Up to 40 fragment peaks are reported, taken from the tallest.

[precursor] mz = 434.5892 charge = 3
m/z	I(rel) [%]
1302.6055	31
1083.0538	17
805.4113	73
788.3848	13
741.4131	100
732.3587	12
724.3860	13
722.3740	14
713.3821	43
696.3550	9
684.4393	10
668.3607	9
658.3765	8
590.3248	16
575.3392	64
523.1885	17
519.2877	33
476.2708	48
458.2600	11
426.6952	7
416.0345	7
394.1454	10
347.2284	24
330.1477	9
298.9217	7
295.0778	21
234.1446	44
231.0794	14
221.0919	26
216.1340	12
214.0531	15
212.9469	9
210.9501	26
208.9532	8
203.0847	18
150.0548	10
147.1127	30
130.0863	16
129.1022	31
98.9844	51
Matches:
  KKVENLAGSISR	90%
Modified residues: none | Mass error: -0.4 ppm | Share of listed intensity explained: 9% | Source protein: Transcription termination factor FttA (fttA, A0A2K5ANQ1) | Neutral mass: 1300.746 Da
Identified fragments: b2++ at 129.1022, y5+ at 519.2877, y6+ at 590.3248

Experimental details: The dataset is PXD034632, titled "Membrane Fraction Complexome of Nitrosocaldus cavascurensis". Species: Candidatus Nitrosocaldus cavascurensis. Recorded for this sample: material: cell membrane fraction; medium: freshwater medium with 1 mM ammonium chloride and 1 mM pyruvate; setting: bioreactor batch culture at 68 °C, pH 7.0; extract: n-dodecyl-beta-D-maltoside solubilized membrane proteins, blue-native PAGE gel bands. The protease here was trypsin. Data acquired on Q Exactive HF. The peak lists were processed by MaxQuant, which moves fragments of known charge to their 1+ m/z.